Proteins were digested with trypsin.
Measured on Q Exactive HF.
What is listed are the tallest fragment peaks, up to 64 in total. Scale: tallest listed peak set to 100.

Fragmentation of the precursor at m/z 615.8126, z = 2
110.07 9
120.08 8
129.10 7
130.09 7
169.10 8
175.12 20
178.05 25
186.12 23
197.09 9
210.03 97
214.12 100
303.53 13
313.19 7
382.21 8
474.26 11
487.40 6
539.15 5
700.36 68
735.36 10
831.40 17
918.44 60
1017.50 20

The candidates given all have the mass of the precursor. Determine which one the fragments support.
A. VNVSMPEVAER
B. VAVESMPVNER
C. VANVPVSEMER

Final answer: A, VNVSMPEVAER. Matched b and y ions stand at 8 for A, 1 for B and 1 for C.

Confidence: firm
Peaks accounted for:
175.12: y1
186.12: a2
197.09: b2-17
214.12: b2
313.19: b3
382.21: b4-18
474.26: y4
700.36: y6
831.40: y7
918.44: y8
1017.50: y9